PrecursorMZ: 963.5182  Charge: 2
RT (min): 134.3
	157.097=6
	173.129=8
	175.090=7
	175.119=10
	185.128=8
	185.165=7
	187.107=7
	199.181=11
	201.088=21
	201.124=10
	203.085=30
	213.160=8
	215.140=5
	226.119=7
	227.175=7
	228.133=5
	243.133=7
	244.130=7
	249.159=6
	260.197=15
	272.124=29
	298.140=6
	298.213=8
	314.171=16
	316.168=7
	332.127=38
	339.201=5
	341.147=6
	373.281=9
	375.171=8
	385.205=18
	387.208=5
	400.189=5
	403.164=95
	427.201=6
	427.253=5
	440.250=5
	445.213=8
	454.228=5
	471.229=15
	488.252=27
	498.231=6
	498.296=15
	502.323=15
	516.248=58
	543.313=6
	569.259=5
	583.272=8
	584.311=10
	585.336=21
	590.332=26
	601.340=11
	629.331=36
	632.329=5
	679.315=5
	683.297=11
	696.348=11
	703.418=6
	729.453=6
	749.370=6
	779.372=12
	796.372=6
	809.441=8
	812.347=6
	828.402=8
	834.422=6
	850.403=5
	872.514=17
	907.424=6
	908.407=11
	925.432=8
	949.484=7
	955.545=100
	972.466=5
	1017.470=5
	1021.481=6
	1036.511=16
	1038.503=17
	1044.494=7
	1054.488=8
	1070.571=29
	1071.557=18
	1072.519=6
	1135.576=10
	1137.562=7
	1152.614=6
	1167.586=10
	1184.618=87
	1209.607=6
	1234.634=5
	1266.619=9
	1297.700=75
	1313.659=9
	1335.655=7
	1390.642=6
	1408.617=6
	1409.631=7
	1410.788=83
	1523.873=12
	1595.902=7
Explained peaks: [(175.090, "a(2)"), (185.128, "int. AI"), (199.181, "int. IL-CO"), (201.088, "int. AE"), (203.085, "b(2)"), (215.140, "int. IE-CO"), (227.175, "int. IL"), (228.133, "int. IN"), (243.133, "int. IE"), (260.197, "y(2)"), (272.124, "int. AEA"), (298.213, "int. AIL"), (314.171, "int. EAI"), (332.127, "b(3)"), (341.147, "int. PEN"), (373.281, "y(3)"), (375.171, "a(4)"), (403.164, "b(4)"), (427.253, "int. EAIL"), (454.228, "int. PENI"), (488.252, "a(5)"), (502.323, "y(4)"), (516.248, "b(5)"), (583.272, "int. PENIE"), (601.340, "a(6)"), (629.331, "b(6)"), (729.453, "y(6)"), (955.545, "y(8)"), (1070.571, "y(9)"), (1167.586, "y(10)-NH3"), (1184.618, "y(10)"), (1297.700, "y(11)"), (1410.788, "y(12)"), (1523.873, "y(13)")]
Putative peptide: MAEAILINDPENIELLK
Assignment confidence: 0.99
Next best: -
Calculated mass: 1925.0180 Da | Error: +2.0 ppm | Explained intensity: 61% | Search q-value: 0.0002 | Specificity: one end was not made by the enzyme | Residues whose order the peaks leave open: M1-A2, P10-E11, N12-I13, L16-K17

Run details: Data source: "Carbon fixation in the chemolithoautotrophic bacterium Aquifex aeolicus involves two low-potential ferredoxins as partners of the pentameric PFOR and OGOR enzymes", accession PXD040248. The sample derives from Aquifex aeolicus. Digestion was done with trypsin. Spectra were acquired by HCD fragmentation; the instrument was Q Exactive.